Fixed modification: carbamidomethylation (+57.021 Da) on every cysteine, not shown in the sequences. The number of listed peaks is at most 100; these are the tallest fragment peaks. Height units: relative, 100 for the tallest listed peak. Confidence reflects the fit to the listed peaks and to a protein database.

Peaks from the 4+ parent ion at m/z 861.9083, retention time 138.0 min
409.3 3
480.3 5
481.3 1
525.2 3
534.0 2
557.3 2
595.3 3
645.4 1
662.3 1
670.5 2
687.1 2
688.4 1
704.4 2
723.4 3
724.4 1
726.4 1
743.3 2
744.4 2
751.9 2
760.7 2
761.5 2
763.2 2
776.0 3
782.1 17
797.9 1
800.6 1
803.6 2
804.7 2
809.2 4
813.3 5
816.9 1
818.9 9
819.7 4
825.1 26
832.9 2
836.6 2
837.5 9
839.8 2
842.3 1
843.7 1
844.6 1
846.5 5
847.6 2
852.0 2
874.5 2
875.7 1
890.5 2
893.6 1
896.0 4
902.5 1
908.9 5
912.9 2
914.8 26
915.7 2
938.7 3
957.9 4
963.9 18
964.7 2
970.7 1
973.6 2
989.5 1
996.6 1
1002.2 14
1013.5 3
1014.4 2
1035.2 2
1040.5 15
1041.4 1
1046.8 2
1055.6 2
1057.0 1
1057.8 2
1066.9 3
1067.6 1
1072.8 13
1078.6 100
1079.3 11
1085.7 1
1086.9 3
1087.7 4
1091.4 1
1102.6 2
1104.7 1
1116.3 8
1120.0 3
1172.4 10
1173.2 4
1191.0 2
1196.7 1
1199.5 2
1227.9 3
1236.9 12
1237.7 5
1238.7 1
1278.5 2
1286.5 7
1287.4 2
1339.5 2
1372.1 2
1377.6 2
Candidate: VLNDDFGLVEGLM[Oxidation]TTIHAYTGDQNTQDAPHR
Certainty: very strong
Calculated mass: 3443.6052 Da
Error: -0.3 ppm
Neutral mass: 3443.604 Da
Stretches of unproven order: L2-N3, D5-F6, G7-L8, G11-L12, T14-T25, P29-R31
Annotated peaks: y3 at 409.3; y4 at 480.3; y4 M+1 at 481.3; y5 at 595.3; y6 at 723.4; y6 M+1 at 724.4; b7-17 at 744.4; y21^3 at 782.1; y22-18^3 at 818.9; y22^3 at 825.1; b8 at 874.5; y25^3 at 914.8; y26^3 or b18-17^2 at 963.9; y27^3 at 1002.2; y18^2 at 1013.5; y28^3 at 1040.5; y29^3 or y19-17^2 at 1078.6; y19^2 at 1086.9; y30^3 at 1116.3; y21^2 at 1172.4; y22^2 at 1236.9

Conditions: The sample under study is from Staphylococcus aureus subsp. aureus str. Newman. Digestion was done with trypsin. Fragmentation mode: CID. Fragment masses are of low resolution, good to about 0.5 m/z.